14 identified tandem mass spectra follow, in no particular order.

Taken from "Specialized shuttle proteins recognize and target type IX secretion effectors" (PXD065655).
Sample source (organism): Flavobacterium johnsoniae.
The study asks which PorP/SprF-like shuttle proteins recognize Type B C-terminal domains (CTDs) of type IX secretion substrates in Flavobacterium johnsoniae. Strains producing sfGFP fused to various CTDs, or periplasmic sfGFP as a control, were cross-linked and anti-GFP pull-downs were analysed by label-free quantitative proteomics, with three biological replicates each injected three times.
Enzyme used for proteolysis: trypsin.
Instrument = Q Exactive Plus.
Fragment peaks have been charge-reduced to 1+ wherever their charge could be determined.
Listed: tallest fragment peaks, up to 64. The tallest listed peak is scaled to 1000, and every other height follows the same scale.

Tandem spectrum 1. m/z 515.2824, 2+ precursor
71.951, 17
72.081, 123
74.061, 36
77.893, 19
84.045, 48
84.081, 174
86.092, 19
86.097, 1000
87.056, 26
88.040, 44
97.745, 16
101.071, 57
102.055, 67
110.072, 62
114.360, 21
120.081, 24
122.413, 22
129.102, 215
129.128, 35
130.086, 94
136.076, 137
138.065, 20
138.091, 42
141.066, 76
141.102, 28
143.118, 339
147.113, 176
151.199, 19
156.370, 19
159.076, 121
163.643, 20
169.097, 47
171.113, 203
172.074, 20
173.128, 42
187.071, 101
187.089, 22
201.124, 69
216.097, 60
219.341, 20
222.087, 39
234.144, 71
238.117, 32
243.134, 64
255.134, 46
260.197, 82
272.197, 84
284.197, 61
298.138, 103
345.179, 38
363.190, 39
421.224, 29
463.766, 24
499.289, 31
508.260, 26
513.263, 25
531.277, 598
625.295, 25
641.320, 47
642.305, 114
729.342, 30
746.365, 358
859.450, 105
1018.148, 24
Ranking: {"GLLSQPAESK": 0.99}
Bond coverage: 6 of 9; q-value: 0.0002; Order not fixed by the main ion series: G1-L2, S4-Q5, P6-A7
Assignments: 84.045 is immonium E-H2O | 84.081 is immonium K-NH3 | 86.097 is immonium L/I | 101.071 is immonium Q | 102.055 is immonium E | 129.102 is y1-H2O | 130.086 is y1-NH3 | 141.102 is int PA-CO | 143.118 is a2 | 147.113 is y1 | 169.097 is int PA | 171.113 is b2 | 173.128 is int LS-CO | 201.124 is int LS | 216.097 is int SQ | 234.144 is y2 | 284.197 is b3 | 298.138 is int PAE | 345.179 is y3-H2O | 363.190 is y3 | 421.224 is y8-H2O²⁺ | 499.289 is b5 | 513.263 is y5-H2O | 531.277 is y5 | 641.320 is y6-H2O | 642.305 is y6-NH3 | 729.342 is y7-NH3 | 746.365 is y7 | 859.450 is y8

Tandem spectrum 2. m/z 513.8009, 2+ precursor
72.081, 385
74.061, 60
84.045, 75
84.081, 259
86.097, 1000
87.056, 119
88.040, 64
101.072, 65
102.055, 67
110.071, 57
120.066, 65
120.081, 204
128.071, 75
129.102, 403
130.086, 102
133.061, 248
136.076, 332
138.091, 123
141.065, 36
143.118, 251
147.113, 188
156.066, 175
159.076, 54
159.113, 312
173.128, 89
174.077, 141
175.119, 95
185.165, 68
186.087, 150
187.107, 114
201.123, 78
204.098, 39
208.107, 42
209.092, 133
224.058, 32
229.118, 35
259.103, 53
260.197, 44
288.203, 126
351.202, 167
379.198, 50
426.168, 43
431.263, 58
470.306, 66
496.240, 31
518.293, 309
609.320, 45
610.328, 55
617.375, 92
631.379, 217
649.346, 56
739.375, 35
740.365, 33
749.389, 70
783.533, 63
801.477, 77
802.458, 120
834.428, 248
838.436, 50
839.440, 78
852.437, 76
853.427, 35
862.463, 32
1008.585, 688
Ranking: {"QPGLISGNIK": 0.99}
Bond coverage: 6 of 9; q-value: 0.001; Order not fixed by the main ion series: Q1-P2, G3-L4, G7-N8
Assignments: 84.045 is immonium Q-NH3 | 84.081 is immonium K-NH3 | 86.097 is immonium L/I | 87.056 is immonium N | 101.072 is a1 | 129.102 is y1-H2O | 130.086 is y1-NH3 | 147.113 is y1 | 208.107 is b2-H2O | 209.092 is b2-NH3 | 259.103 is int SGN | 260.197 is y2 | 379.198 is b4-NH3 | 431.263 is y4 | 518.293 is y5 | 631.379 is y6 | 749.389 is b8-H2O | 801.477 is y8

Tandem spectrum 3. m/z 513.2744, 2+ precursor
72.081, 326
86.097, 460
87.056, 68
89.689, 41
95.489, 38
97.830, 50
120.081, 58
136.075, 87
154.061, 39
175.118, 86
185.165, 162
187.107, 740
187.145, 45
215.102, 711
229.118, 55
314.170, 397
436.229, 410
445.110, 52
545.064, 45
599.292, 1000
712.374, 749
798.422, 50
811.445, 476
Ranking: {"DVVLYGFGR": 0.99}
Bond coverage: 5 of 8; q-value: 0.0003; Order not fixed by the main ion series: D1-V2, G6-G8
Assignments: 72.081 is immonium V | 86.097 is immonium L/I | 120.081 is immonium F | 136.075 is immonium Y | 175.118 is y1 | 187.107 is a2 | 215.102 is b2 | 314.170 is b3 | 436.229 is y4 | 599.292 is y5 | 712.374 is y6 | 811.445 is y7

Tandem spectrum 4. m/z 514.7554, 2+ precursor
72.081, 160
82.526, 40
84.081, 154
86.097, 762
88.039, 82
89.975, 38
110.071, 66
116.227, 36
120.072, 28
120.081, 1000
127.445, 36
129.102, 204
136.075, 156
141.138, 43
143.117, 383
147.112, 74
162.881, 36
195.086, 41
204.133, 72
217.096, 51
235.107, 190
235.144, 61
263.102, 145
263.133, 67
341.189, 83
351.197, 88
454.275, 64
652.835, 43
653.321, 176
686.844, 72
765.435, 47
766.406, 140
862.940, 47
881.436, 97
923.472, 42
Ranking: {"FDLSNTFGK": 0.99}
Bond coverage: 6 of 8; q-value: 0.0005; Order not fixed by the main ion series: S4-T6
Assignments: 84.081 is immonium K-NH3 | 86.097 is immonium L/I | 88.039 is immonium D | 120.081 is immonium F | 129.102 is y1-H2O | 147.112 is y1 | 204.133 is y2 | 235.107 is a2 | 263.102 is b2 | 351.197 is y3 | 653.321 is y6 | 766.406 is y7 | 881.436 is y8

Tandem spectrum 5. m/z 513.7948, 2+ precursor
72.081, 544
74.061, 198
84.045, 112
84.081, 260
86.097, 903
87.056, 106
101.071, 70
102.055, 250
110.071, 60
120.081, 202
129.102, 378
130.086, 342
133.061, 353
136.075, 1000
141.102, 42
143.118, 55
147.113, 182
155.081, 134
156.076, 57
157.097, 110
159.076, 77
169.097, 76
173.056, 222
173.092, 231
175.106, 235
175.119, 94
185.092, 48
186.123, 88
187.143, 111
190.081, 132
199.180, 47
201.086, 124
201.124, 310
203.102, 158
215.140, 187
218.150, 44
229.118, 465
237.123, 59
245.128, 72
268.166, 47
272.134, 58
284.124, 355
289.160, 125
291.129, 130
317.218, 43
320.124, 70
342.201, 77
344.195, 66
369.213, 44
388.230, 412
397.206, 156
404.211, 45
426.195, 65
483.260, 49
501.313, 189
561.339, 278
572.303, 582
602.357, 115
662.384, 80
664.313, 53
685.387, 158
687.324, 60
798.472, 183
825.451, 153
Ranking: {"VEILPADAAK": 0.99}
Bond coverage: 6 of 9; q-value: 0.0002; Order not fixed by the main ion series: V1-E2, P5-A6, D7-A8
Assignments: 72.081 is immonium V | 84.045 is immonium E-H2O | 84.081 is immonium K-NH3 | 86.097 is immonium L/I | 102.055 is immonium E | 129.102 is y1-H2O | 130.086 is y1-NH3 | 147.113 is y1 | 201.124 is a2 | 218.150 is y2 | 229.118 is b2 | 284.124 is int PAD | 342.201 is b3 | 397.206 is int LPAD | 404.211 is y4 | 426.195 is int PADAA | 572.303 is y6 | 685.387 is y7 | 798.472 is y8

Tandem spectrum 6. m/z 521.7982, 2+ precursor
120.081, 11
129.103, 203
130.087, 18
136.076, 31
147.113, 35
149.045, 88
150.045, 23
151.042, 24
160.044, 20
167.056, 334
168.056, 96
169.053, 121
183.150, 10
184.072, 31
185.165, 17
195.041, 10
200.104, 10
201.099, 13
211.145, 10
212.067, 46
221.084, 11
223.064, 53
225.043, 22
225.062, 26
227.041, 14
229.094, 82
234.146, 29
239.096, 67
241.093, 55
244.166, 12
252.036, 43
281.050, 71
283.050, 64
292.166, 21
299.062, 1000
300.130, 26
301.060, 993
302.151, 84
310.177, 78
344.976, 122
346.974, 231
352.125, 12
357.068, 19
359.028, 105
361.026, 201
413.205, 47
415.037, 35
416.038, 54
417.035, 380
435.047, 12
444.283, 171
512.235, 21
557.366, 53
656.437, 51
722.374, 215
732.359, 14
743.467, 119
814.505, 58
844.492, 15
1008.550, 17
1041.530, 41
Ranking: {"NNASVLPLSK": 0.90}
Bond coverage: 7 of 9; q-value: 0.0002; Order not fixed by the main ion series: P7-L8
Assignments: 129.103 is y1-H2O | 130.087 is y1-NH3 | 147.113 is y1 | 201.099 is a2 | 212.067 is b2-NH3 | 229.094 is b2 | 234.146 is y2 | 300.130 is b3 | 444.283 is y4 | 557.366 is y5 | 656.437 is y6 | 743.467 is y7 | 814.505 is y8

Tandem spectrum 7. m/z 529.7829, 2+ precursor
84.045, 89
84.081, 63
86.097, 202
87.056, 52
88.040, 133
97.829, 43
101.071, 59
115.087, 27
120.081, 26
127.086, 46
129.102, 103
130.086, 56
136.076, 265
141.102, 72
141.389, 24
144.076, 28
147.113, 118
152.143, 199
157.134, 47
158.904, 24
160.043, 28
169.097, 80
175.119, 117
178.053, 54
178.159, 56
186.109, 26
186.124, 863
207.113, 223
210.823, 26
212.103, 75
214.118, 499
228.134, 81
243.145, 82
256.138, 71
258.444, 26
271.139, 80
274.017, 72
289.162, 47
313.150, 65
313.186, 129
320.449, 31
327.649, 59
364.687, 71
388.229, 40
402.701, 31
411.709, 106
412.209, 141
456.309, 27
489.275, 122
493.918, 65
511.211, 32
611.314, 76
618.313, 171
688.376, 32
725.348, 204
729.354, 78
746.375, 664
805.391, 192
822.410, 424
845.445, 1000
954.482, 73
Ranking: {"NVVQETVNR": 0.99}
Bond coverage: 7 of 8; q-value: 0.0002; Order not fixed by the main ion series: N1-V2
Assignments: 84.045 is immonium E-H2O | 87.056 is a1 | 101.071 is immonium Q | 175.119 is y1 | 186.124 is a2 | 214.118 is b2 | 228.134 is int VQ | 289.162 is y2 | 313.186 is b3 | 364.687 is y6-H2O²⁺ | 388.229 is y3 | 489.275 is y4 | 618.313 is y5 | 729.354 is y6-NH3 | 746.375 is y6 | 845.445 is y7

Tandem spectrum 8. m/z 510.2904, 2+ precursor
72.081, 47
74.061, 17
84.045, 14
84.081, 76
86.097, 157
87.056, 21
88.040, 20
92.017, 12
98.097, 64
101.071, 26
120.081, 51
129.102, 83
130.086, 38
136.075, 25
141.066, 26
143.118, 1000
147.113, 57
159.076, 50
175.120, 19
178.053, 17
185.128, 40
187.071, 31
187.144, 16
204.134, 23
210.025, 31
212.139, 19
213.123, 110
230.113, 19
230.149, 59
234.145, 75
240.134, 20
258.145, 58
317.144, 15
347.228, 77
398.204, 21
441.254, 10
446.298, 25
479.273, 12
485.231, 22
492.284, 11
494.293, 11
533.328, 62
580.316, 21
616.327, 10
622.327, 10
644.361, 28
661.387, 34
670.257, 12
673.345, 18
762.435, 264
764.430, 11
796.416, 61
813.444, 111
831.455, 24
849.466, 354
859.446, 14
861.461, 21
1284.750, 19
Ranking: {"KEIQSSLSK": 0.95}
Bond coverage: 4 of 8; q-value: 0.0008; Order not fixed by the main ion series: K1-E2, I3-S6
Assignments: 84.045 is immonium E-H2O | 84.081 is immonium K-NH3 | 86.097 is immonium L/I | 101.071 is immonium Q | 129.102 is y1-H2O | 130.086 is y1-NH3 | 147.113 is y1 | 230.149 is a2 | 234.145 is y2 | 240.134 is b2-H2O | 258.145 is b2 | 347.228 is y3 | 673.345 is b6 | 762.435 is y7

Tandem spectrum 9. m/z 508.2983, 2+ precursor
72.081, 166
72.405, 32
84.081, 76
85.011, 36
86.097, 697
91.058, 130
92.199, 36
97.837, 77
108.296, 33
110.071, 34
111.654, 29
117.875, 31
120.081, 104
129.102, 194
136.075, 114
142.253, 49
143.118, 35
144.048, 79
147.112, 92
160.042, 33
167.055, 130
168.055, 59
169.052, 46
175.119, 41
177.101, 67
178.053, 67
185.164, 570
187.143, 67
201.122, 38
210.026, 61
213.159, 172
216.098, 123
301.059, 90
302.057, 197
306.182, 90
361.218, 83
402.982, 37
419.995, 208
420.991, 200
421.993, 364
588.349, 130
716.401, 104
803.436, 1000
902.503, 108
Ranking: {"IVSQNLSVR": 0.99}
Bond coverage: 6 of 8; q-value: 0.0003; Order not fixed by the main ion series: N5-L6, S7-V8
Assignments: 72.081 is immonium V | 86.097 is immonium L/I | 175.119 is y1 | 185.164 is a2 | 201.122 is int LS | 213.159 is b2 | 216.098 is int SQ | 361.218 is y3 | 588.349 is y5 | 716.401 is y6 | 803.436 is y7 | 902.503 is y8

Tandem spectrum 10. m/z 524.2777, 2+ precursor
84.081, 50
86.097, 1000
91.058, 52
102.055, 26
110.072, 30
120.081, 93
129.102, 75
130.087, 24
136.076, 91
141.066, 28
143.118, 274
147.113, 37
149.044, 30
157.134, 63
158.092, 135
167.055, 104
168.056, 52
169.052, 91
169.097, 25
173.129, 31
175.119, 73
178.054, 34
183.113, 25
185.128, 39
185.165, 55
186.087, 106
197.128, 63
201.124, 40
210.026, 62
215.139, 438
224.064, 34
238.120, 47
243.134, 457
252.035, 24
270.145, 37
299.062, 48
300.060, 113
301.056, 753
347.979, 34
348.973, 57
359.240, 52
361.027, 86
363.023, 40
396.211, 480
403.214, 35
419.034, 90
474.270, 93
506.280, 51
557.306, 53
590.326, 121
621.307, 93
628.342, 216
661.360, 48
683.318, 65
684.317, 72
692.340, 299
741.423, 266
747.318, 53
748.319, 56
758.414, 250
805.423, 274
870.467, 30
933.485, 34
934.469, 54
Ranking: {"LEIAM[+15.9949]DALR": 0.99}
Bond coverage: 7 of 8; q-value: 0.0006; Order not fixed by the main ion series: A7-L8
Assignments: 86.097 is immonium L/I | 102.055 is immonium E | 158.092 is y1-NH3 | 175.119 is y1 | 215.139 is a2 | 243.134 is b2 | 359.240 is y3 | 403.214 is y7²⁺ | 474.270 is y4 | 557.306 is y5-CH4SO | 621.307 is y5 | 628.342 is y6-CH4SO | 692.340 is y6 | 741.423 is y7-CH4SO | 805.423 is y7 | 870.467 is y8-CH4SO | 934.469 is y8

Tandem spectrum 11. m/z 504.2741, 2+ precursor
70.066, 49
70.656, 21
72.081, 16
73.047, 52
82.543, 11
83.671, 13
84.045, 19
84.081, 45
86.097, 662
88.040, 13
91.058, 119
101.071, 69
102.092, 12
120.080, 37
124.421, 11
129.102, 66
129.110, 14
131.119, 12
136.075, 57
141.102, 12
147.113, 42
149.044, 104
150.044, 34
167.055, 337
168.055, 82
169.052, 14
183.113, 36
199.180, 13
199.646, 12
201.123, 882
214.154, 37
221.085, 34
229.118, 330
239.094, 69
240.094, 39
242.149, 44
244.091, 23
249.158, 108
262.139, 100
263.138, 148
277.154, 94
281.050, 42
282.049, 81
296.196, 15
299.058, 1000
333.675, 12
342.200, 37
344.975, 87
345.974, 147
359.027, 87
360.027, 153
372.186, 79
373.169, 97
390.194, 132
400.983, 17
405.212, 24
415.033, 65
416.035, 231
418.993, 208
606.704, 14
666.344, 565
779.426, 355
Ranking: {"DLIYLQDK": 0.95}
Bond coverage: 5 of 7; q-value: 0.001; Order not fixed by the main ion series: D1-L2, Y4-L5
Assignments: 84.045 is immonium Q-NH3 | 84.081 is immonium K-NH3 | 86.097 is immonium L/I | 88.040 is a1 | 101.071 is immonium Q | 129.102 is y1-H2O | 136.075 is immonium Y | 147.113 is y1 | 201.123 is a2 | 214.154 is int LQ-CO | 229.118 is b2 | 242.149 is int LQ | 244.091 is int QD | 249.158 is int IY-CO | 262.139 is y2 | 277.154 is int IY | 333.675 is y5²⁺ | 342.200 is b3 | 372.186 is y3-H2O | 373.169 is y3-NH3 | 390.194 is y3 | 405.212 is int YLQ | 666.344 is y5 | 779.426 is y6

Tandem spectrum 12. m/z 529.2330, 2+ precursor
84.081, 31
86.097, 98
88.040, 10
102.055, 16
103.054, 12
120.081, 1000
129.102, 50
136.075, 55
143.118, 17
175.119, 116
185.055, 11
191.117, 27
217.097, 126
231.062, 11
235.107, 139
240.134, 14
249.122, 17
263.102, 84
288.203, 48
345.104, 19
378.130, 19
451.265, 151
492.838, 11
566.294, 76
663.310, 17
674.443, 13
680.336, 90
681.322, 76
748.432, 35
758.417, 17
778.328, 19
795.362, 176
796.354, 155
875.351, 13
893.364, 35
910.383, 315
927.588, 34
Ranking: {"FDDNDYLR": 0.99}
Bond coverage: 7 of 7; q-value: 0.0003; Order not fixed by the main ion series: none
Assignments: 86.097 is immonium L/I | 88.040 is immonium D | 120.081 is immonium F | 136.075 is immonium Y | 175.119 is y1 | 231.062 is int DD | 235.107 is a2 | 263.102 is b2 | 288.203 is y2 | 345.104 is int DDN | 378.130 is b3 | 451.265 is y3 | 566.294 is y4 | 663.310 is y5-NH3 | 680.336 is y5 | 778.328 is y6-NH3 | 795.362 is y6 | 893.364 is y7-NH3 | 910.383 is y7

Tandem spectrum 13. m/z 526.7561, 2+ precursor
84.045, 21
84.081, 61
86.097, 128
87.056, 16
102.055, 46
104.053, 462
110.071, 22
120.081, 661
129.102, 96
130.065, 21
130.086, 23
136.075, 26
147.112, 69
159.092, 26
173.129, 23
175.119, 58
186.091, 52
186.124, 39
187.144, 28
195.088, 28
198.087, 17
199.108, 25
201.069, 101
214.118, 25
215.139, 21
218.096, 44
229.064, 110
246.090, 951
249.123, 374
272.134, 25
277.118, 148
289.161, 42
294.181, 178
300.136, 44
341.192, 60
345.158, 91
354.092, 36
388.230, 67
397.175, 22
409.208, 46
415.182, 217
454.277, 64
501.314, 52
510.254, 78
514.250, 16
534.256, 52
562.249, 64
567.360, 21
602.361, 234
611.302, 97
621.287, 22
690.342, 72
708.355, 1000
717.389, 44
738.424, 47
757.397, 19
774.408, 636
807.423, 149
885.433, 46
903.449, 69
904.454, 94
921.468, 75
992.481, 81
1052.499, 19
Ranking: {"MNVPTTDFK": 0.99}
Bond coverage: 8 of 8; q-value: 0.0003; Order not fixed by the main ion series: none
Assignments: 84.081 is immonium K-NH3 | 87.056 is immonium N | 104.053 is immonium M | 120.081 is immonium F | 129.102 is y1-H2O | 130.086 is y1-NH3 | 147.112 is y1 | 186.124 is int NV-CO | 199.108 is int PT | 214.118 is int NV | 218.096 is a2 | 229.064 is b2-NH3 | 246.090 is b2 | 294.181 is y2 | 345.158 is b3 | 409.208 is y3 | 415.182 is int PTTD | 510.254 is y4 | 562.249 is int PTTDF | 611.302 is y5 | 690.342 is y6-H2O | 708.355 is y6 | 807.423 is y7 | 903.449 is y8-H2O | 921.468 is y8 | 1052.499 is p

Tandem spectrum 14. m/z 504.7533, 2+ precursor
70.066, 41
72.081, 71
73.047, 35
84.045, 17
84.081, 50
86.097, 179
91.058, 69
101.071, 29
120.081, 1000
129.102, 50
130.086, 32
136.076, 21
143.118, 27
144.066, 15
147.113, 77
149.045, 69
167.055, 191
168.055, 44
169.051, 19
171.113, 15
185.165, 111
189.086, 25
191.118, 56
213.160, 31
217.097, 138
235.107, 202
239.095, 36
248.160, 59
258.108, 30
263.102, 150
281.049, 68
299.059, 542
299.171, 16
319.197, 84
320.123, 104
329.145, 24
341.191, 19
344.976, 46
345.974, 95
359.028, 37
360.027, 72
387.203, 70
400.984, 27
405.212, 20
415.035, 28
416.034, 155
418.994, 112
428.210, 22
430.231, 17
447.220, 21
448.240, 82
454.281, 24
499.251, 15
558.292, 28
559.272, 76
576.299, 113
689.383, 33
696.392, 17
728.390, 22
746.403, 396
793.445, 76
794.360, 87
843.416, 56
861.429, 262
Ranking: {"FDGLQEATK": 0.99}
Bond coverage: 8 of 8; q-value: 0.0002; Order not fixed by the main ion series: none
Assignments: 84.045 is immonium E-H2O | 84.081 is immonium K-NH3 | 86.097 is immonium L/I | 101.071 is immonium Q | 120.081 is immonium F | 129.102 is y1-H2O | 130.086 is y1-NH3 | 143.118 is int GL-CO | 147.113 is y1 | 171.113 is int GL | 235.107 is a2 | 248.160 is y2 | 258.108 is int QE | 263.102 is b2 | 299.171 is int GLQ | 319.197 is y3 | 320.123 is b3 | 329.145 is int QEA | 428.210 is int GLQE | 430.231 is y4-H2O | 448.240 is y4 | 558.292 is y5-H2O | 559.272 is y5-NH3 | 576.299 is y5 | 689.383 is y6 | 728.390 is y7-H2O | 746.403 is y7 | 843.416 is y8-H2O | 861.429 is y8